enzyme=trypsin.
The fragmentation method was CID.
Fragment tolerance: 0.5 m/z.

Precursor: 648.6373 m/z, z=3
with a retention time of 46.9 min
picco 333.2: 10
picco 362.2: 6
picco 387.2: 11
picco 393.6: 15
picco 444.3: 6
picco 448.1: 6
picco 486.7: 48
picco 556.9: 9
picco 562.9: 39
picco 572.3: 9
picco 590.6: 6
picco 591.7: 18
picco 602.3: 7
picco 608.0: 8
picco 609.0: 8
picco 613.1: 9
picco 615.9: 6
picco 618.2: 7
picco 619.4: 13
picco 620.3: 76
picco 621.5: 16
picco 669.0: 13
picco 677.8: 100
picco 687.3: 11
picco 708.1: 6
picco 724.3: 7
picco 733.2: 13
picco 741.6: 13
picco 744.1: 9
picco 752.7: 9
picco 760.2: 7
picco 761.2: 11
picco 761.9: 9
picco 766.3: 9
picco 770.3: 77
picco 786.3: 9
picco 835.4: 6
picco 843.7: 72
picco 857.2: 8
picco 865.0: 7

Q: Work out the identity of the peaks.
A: {"y8": 786.3, "y8++": 393.6, "y12++": 591.7, "y13++": 620.3, "y14++": 677.8, "y16++": 770.3, "y17++": 843.7, "y17+++": 562.9, "b17++": 857.2, "y14-H2O++": 669.0, "b3-H2O": 387.2, "b4-H2O": 444.3, "b5-H2O": 572.3, "b6-H2O": 687.3, "y10++ or b9++": 486.7}

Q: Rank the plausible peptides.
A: EQFGQDGPISVHCSAGVGR
Conf.: 99%
Next best: none